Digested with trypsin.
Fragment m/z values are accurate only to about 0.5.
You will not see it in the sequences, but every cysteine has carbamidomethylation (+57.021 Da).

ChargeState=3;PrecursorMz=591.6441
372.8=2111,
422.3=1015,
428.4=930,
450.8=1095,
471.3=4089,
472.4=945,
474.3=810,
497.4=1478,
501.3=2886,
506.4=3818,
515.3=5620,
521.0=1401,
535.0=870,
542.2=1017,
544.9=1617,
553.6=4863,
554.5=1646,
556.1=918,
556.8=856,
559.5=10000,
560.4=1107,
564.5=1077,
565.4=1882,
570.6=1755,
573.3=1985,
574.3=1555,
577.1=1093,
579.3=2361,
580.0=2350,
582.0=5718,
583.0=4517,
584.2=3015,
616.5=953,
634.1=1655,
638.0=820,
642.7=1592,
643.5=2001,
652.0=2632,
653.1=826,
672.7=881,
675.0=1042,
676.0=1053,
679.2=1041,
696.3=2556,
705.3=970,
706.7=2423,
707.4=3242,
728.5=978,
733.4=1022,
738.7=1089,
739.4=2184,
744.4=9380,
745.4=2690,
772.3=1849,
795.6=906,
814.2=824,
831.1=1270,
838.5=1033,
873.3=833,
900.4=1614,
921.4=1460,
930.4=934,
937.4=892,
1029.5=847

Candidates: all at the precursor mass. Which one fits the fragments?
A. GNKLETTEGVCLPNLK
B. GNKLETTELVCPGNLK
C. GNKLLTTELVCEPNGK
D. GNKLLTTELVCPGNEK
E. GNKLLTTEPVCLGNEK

Answer: A
Count of matched b and y ions: 17 for A, 12 for B, 4 for C, 4 for D and 4 for E.

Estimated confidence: confident
Annotation:
* 372.8 = b(7)^2 or y(6)^2
* 450.8 = y(8)^2
* 471.3 = y(4)
* 472.4 = y(4) isotope
* 506.4 = b(10)-H2O^2 or y(9)-H2O^2
* 515.3 = y(9)^2 or b(10)^2
* 542.2 = b(5)
* 616.5 = y(11)^2
* 652.0 = b(12)^2
* 744.4 = y(6) or b(7)
* 900.4 = y(8)
* 930.4 = b(9)
* 1029.5 = y(9) or b(10)